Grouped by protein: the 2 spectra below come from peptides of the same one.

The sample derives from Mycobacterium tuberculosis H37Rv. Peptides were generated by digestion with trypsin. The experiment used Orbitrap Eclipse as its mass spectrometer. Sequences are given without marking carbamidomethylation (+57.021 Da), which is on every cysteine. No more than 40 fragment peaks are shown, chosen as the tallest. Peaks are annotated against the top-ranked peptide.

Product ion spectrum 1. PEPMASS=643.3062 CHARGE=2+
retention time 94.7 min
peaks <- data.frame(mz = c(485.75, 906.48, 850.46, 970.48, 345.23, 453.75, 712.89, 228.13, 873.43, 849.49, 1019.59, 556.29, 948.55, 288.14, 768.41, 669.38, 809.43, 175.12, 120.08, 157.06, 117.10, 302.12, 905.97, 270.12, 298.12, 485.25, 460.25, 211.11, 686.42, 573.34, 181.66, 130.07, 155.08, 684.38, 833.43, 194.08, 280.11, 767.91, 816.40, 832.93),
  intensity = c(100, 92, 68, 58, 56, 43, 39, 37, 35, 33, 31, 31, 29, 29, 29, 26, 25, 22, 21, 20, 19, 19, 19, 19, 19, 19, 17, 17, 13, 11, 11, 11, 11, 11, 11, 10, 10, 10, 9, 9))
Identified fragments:
175.12: y1
485.25: y3
556.29: y4
669.38: y5
816.40: y6
873.43: y7
970.48: y8
485.75: y8^2
809.43: y7-CH4SO
906.48: y8-CH4SO
453.75: y8-CH4SO^2
298.12: b2-H2O
288.14: a2
302.12: internal PGM[+15.9949]
120.08: immonium F
Leading candidate: EWPGM[+15.9949]LAFYR, probability 0.99
Another precursor seems to contribute: VQFQGGGPHAVYLLDGLR/3 at m/z 643.01, with b2 228.13, y3 345.23, y4 460.25, y5 573.34, y6 686.42, y7 849.49, y8 948.55, y9 1019.59

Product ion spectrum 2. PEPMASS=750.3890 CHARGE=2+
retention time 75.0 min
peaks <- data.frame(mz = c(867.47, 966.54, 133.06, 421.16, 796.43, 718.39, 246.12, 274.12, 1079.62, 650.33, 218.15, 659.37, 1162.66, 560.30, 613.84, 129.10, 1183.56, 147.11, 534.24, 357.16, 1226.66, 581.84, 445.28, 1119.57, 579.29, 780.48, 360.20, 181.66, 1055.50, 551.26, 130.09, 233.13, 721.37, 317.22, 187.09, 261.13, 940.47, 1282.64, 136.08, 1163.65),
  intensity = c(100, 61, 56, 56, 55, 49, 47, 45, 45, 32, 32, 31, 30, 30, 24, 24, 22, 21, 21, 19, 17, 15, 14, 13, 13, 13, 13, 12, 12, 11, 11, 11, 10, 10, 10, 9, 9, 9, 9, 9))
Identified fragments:
147.11: y1
218.15: y2
317.22: y3
445.28: y4
560.30: y5
659.37: y6
796.43: y7
867.47: y8
966.54: y9
1079.62: y10
1226.66: y11
613.84: y11^2
274.12: b2
421.16: b3
534.24: b4
940.47: b8
1055.50: b9
1183.56: b10
1282.64: b11
129.10: y1-H2O
130.09: y1-NH3
1162.66: y11-CH4SO
581.84: y11-CH4SO^2
357.16: b3-CH4SO
246.12: a2
718.39: precursor-CH4SO^2
233.13: internal M[+15.9949]L-CO
261.13: internal M[+15.9949]L
360.20: internal M[+15.9949]LV
Leading candidate: SWM[+15.9949]LVAHVDQVAK, probability 0.99

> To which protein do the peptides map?
Possible dioxygenase (Rv3161c, O53311).

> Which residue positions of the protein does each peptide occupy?
SWMLVAHVDQVAK (52-64), EWPGMLAFYR (359-368).

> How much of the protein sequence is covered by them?
Of 382 residues, they cover 23 (6%).